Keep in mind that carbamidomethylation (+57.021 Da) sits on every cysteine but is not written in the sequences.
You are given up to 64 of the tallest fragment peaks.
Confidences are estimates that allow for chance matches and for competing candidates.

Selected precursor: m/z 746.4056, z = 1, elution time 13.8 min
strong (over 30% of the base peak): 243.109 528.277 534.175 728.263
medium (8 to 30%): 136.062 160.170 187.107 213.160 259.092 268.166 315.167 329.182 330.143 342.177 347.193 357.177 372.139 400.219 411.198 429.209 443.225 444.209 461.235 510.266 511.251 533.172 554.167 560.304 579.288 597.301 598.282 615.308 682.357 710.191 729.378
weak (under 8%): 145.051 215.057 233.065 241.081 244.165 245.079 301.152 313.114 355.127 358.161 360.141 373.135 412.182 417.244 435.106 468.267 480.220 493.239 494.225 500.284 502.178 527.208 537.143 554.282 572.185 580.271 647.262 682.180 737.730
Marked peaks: 347.193 = y3 +QSL; 461.235 = y4 +N; 560.304 = y5 +V; 187.107 = b2 +VS; 400.219 = b4 +VN; 528.277 = b5 +Q; 615.308 = b6 +S; 329.182 = y3-H2O; 443.225 = y4-H2O; 444.209 = y4-NH3; 510.266 = b5-H2O; 511.251 = b5-NH3; 597.301 = b6-H2O; 598.282 = b6-NH3; 500.284 = a5; 729.378 = parent-NH3; 301.152 = internal-SVN; 330.143 = internal-NQS; 342.177 = internal-VNQ; 429.209 = internal-SVNQ
Potential peptides:
1. VSVNQSL | very likely
Modified residues: none
Calculated monoisotopic mass: 745.3970 Da
Stretches of unproven order: V1-S2

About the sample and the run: The sample analysed here came from Homo sapiens. No protease was added before measurement. These are HCD spectra.